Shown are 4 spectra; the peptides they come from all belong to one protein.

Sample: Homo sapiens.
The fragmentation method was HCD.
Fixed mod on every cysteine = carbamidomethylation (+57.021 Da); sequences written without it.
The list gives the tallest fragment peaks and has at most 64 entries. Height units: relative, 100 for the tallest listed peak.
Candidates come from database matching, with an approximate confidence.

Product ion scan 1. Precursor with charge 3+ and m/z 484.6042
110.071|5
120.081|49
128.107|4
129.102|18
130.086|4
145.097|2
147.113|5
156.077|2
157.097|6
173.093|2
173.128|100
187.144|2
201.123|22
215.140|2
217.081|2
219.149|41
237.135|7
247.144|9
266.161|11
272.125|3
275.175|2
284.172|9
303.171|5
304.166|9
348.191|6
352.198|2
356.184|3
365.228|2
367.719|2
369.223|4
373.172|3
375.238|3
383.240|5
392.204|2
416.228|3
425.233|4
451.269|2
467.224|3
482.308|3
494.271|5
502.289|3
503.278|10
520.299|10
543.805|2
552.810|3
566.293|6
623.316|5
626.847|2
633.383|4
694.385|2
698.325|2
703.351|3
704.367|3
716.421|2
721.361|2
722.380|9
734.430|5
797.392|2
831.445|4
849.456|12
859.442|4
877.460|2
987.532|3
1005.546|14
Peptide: SLFVGVDTIHVHK
Confidence in the match: 99%
Assigned peaks:
110.071|5 (imm H)
120.081|49 (imm F)
128.107|4 (unassigned)
129.102|18 (y1-H2O)
130.086|4 (y1-NH3)
145.097|2 (unassigned)
147.113|5 (y1)
156.077|2 (unassigned)
157.097|6 (internal VG)
173.093|2 (unassigned)
173.128|100 (a2)
187.144|2 (internal TI-CO)
201.123|22 (b2)
215.140|2 (internal TI)
217.081|2 (internal DT)
219.149|41 (internal FV-CO)
237.135|7 (internal HV)
247.144|9 (internal FV)
266.161|11 (y2-H2O)
272.125|3 (internal GVD)
275.175|2 (unassigned)
284.172|9 (y2)
303.171|5 (unassigned)
304.166|9 (internal FVG)
348.191|6 (b3)
352.198|2 (internal TIH)
356.184|3 (unassigned)
365.228|2 (y3-H2O)
367.719|2 (y6 2+)
369.223|4 (unassigned)
373.172|3 (internal GVDT)
375.238|3 (unassigned)
383.240|5 (y3)
392.204|2 (unassigned)
416.228|3 (y7-H2O 2+)
425.233|4 (y7 2+)
451.269|2 (internal TIHV)
467.224|3 (internal DTIH)
482.308|3 (unassigned)
494.271|5 (y9-H2O 2+)
502.289|3 (y4-H2O)
503.278|10 (y9 2+)
520.299|10 (y4)
543.805|2 (y10-H2O 2+)
552.810|3 (y10 2+)
566.293|6 (unassigned)
623.316|5 (unassigned)
626.847|2 (unassigned)
633.383|4 (y5)
694.385|2 (unassigned)
698.325|2 (unassigned)
703.351|3 (unassigned)
704.367|3 (unassigned)
716.421|2 (y6-H2O)
721.361|2 (unassigned)
722.380|9 (unassigned)
734.430|5 (y6)
797.392|2 (unassigned)
831.445|4 (y7-H2O)
849.456|12 (y7)
859.442|4 (unassigned)
877.460|2 (unassigned)
987.532|3 (y9-H2O)
1005.546|14 (y9)

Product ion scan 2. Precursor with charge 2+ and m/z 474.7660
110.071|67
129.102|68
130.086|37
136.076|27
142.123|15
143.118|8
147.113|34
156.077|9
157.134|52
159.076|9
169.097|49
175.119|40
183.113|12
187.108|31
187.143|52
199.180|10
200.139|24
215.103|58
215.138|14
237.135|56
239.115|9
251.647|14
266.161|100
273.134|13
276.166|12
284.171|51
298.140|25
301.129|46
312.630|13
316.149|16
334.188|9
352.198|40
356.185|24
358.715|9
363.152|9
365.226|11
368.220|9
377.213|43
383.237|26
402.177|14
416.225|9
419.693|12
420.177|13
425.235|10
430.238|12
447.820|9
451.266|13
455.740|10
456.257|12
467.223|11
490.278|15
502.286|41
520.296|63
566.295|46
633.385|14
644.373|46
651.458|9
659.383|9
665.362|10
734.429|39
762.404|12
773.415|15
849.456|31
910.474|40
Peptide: VDTIHVHK
Confidence in the match: 99%
Assigned peaks:
110.071|67 (imm H)
129.102|68 (y1-H2O)
130.086|37 (y1-NH3)
136.076|27 (unassigned)
142.123|15 (unassigned)
143.118|8 (unassigned)
147.113|34 (y1)
156.077|9 (unassigned)
157.134|52 (unassigned)
159.076|9 (unassigned)
169.097|49 (unassigned)
175.119|40 (unassigned)
183.113|12 (unassigned)
187.108|31 (a2)
187.143|52 (unassigned)
199.180|10 (unassigned)
200.139|24 (unassigned)
215.103|58 (b2)
215.138|14 (unassigned)
237.135|56 (unassigned)
239.115|9 (unassigned)
251.647|14 (unassigned)
266.161|100 (y2-H2O)
273.134|13 (unassigned)
276.166|12 (unassigned)
284.171|51 (y2)
298.140|25 (b3-H2O)
301.129|46 (unassigned)
312.630|13 (unassigned)
316.149|16 (b3)
334.188|9 (internal TIH-H2O)
352.198|40 (internal TIH)
356.185|24 (unassigned)
358.715|9 (y6-H2O 2+)
363.152|9 (unassigned)
365.226|11 (y3-H2O)
368.220|9 (unassigned)
377.213|43 (unassigned)
383.237|26 (y3)
402.177|14 (unassigned)
416.225|9 (y7-H2O 2+)
419.693|12 (unassigned)
420.177|13 (unassigned)
425.235|10 (y7 2+)
430.238|12 (unassigned)
447.820|9 (unassigned)
451.266|13 (internal TIHV)
455.740|10 (unassigned)
456.257|12 (unassigned)
467.223|11 (internal DTIH)
490.278|15 (unassigned)
502.286|41 (y4-H2O)
520.296|63 (y4)
566.295|46 (b5)
633.385|14 (y5)
644.373|46 (unassigned)
651.458|9 (unassigned)
659.383|9 (unassigned)
665.362|10 (b6)
734.429|39 (y6)
762.404|12 (unassigned)
773.415|15 (unassigned)
849.456|31 (y7)
910.474|40 (unassigned)

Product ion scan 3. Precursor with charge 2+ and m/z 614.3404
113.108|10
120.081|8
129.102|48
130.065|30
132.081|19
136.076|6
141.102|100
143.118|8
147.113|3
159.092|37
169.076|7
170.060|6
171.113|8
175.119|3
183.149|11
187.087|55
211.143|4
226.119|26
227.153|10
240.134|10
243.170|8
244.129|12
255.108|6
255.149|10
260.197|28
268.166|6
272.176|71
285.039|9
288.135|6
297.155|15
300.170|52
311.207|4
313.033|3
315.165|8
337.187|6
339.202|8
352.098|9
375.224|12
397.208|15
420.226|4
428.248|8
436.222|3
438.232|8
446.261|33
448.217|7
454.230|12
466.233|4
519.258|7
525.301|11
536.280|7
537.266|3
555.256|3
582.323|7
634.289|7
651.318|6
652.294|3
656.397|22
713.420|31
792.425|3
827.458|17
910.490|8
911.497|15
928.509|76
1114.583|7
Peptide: LWTNGPIADKL
Confidence in the match: 99%
Assigned peaks:
113.108|10 (unassigned)
120.081|8 (unassigned)
129.102|48 (unassigned)
130.065|30 (unassigned)
132.081|19 (unassigned)
136.076|6 (unassigned)
141.102|100 (unassigned)
143.118|8 (unassigned)
147.113|3 (unassigned)
159.092|37 (imm W)
169.076|7 (unassigned)
170.060|6 (unassigned)
171.113|8 (unassigned)
175.119|3 (unassigned)
183.149|11 (internal PI-CO)
187.087|55 (unassigned)
211.143|4 (internal PI)
226.119|26 (unassigned)
227.153|10 (unassigned)
240.134|10 (unassigned)
243.170|8 (y2-NH3)
244.129|12 (internal DK)
255.108|6 (unassigned)
255.149|10 (unassigned)
260.197|28 (y2)
268.166|6 (internal GPI)
272.176|71 (a2)
285.039|9 (unassigned)
288.135|6 (internal WT)
297.155|15 (unassigned)
300.170|52 (b2)
311.207|4 (unassigned)
313.033|3 (unassigned)
315.165|8 (internal ADK)
337.187|6 (unassigned)
339.202|8 (internal GPIA)
352.098|9 (unassigned)
375.224|12 (y3)
397.208|15 (internal PIAD)
420.226|4 (unassigned)
428.248|8 (y4-H2O)
436.222|3 (unassigned)
438.232|8 (unassigned)
446.261|33 (y4)
448.217|7 (unassigned)
454.230|12 (unassigned)
466.233|4 (unassigned)
519.258|7 (unassigned)
525.301|11 (internal PIADK)
536.280|7 (unassigned)
537.266|3 (unassigned)
555.256|3 (b5-NH3)
582.323|7 (unassigned)
634.289|7 (unassigned)
651.318|6 (b6-H2O)
652.294|3 (unassigned)
656.397|22 (y6)
713.420|31 (y7)
792.425|3 (unassigned)
827.458|17 (y8)
910.490|8 (y9-H2O)
911.497|15 (unassigned)
928.509|76 (y9)
1114.583|7 (y10)

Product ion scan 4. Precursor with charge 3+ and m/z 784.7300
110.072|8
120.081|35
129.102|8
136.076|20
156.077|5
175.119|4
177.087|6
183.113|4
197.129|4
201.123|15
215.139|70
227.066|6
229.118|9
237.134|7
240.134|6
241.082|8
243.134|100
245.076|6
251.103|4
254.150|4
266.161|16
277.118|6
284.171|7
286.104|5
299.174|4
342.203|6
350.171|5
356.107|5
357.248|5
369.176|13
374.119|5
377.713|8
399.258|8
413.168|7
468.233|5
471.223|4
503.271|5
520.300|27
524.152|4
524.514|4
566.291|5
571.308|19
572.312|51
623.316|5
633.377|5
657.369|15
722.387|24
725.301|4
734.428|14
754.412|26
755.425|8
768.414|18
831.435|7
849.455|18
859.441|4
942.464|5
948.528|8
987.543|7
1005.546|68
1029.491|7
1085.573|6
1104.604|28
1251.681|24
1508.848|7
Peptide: LEVEDEEGSLFVGVDTIHVHK
Confidence in the match: 99%
Assigned peaks:
110.072|8 (imm H)
120.081|35 (imm F)
129.102|8 (y1-H2O)
136.076|20 (unassigned)
156.077|5 (unassigned)
175.119|4 (unassigned)
177.087|6 (unassigned)
183.113|4 (internal SL-H2O)
197.129|4 (unassigned)
201.123|15 (internal SL)
215.139|70 (a2)
227.066|6 (internal ED-H2O)
229.118|9 (internal EV)
237.134|7 (internal HV)
240.134|6 (unassigned)
241.082|8 (unassigned)
243.134|100 (b2)
245.076|6 (internal ED)
251.103|4 (unassigned)
254.150|4 (unassigned)
266.161|16 (y2-H2O)
277.118|6 (unassigned)
284.171|7 (y2)
286.104|5 (unassigned)
299.174|4 (unassigned)
342.203|6 (b3)
350.171|5 (unassigned)
356.107|5 (internal EDE-H2O)
357.248|5 (unassigned)
369.176|13 (unassigned)
374.119|5 (internal EDE)
377.713|8 (unassigned)
399.258|8 (unassigned)
413.168|7 (unassigned)
468.233|5 (unassigned)
471.223|4 (unassigned)
503.271|5 (y9 2+)
520.300|27 (y4)
524.152|4 (unassigned)
524.514|4 (unassigned)
566.291|5 (unassigned)
571.308|19 (unassigned)
572.312|51 (unassigned)
623.316|5 (unassigned)
633.377|5 (y5)
657.369|15 (unassigned)
722.387|24 (unassigned)
725.301|4 (unassigned)
734.428|14 (y6)
754.412|26 (unassigned)
755.425|8 (unassigned)
768.414|18 (unassigned)
831.435|7 (y7-H2O)
849.455|18 (y7)
859.441|4 (unassigned)
942.464|5 (unassigned)
948.528|8 (y8)
987.543|7 (y9-H2O)
1005.546|68 (y9)
1029.491|7 (unassigned)
1085.573|6 (unassigned)
1104.604|28 (y10)
1251.681|24 (y11)
1508.848|7 (y14)

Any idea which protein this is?
Chymotrypsin-C (CTRC, Q99895).

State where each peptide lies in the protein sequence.
LEVEDEEGSLFVGVDTIHVHK (91-111), SLFVGVDTIHVHK (99-111), VDTIHVHK (104-111), LWTNGPIADKL (163-173).

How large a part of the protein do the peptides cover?
32 of 268 residues (12%).